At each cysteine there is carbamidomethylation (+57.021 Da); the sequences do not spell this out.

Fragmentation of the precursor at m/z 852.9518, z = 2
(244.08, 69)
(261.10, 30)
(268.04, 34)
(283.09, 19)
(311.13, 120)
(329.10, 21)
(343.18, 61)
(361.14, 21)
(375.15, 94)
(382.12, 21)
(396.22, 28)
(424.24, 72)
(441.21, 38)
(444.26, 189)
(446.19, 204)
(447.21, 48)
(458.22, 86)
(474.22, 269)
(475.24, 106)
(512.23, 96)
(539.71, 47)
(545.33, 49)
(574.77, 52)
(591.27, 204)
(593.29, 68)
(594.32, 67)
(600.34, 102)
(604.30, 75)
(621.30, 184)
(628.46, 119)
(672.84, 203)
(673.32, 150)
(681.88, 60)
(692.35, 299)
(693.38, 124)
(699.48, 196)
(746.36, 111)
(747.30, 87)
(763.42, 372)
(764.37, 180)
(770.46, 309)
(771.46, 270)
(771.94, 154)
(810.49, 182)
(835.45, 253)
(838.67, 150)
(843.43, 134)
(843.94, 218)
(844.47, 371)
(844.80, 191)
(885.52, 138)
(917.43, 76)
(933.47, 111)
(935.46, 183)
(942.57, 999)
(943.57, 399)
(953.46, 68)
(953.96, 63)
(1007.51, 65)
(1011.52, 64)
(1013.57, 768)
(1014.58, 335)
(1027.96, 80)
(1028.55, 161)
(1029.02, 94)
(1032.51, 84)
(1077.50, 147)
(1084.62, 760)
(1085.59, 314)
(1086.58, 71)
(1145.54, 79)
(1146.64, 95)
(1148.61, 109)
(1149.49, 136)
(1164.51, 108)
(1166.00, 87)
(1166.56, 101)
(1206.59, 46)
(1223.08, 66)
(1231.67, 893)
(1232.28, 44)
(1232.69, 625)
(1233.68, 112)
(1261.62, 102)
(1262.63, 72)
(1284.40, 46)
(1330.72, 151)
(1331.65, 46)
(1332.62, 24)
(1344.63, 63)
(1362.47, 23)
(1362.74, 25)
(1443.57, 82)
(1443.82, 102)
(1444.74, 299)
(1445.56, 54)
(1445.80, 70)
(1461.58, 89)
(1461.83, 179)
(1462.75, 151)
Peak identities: 343.18 -> y3; 444.26 -> y4; 628.46 -> y6; 699.48 -> y7; 770.46 -> y8; 885.52 -> y9; 942.57 -> y10; 1013.57 -> y11; 1084.62 -> y12; 1231.67 -> y13; 1330.72 -> y14; 1444.74 -> y15; 261.10 -> b2; 375.15 -> b3; 474.22 -> b4; 621.30 -> b5; 692.35 -> b6; 763.42 -> b7; 935.46 -> b9; 1077.50 -> b11; 1148.61 -> b12; 1261.62 -> b13; 1362.74 -> b14; 1461.83 -> b15; 604.30 -> b5-NH3; 746.36 -> b7-NH3; 917.43 -> b9-H2O; 1344.63 -> b14-H2O; 1443.82 -> b15-H2O; 446.19 -> a4; 593.29 -> a5; 843.94 -> precursor-H2O^2+; 475.24 -> b4 13C; 693.38 -> b6 13C; 764.37 -> b7 13C; 943.57 -> y10 13C; 1014.58 -> y11 13C; 1085.59 -> y12 13C; 1262.63 -> b13 13C; 1331.65 -> y14 13C; 1445.56 -> y15 13C; 1462.75 -> b15 13C
ID: YPNVFAAGDAAAITVPK (confidence 0.99)
Mods: none; Precursor error: +0.5 ppm; Bond coverage: 14 of 16; Order not fixed by the main ion series: Y1-P2, P16-K17

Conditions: The sample is from Acidithiobacillus caldus. Sample details: material: planktonic cells. Protein digestion was performed with trypsin. MS instrument: LTQ Orbitrap Elite. Fragment m/z values are accurate only to about 0.5.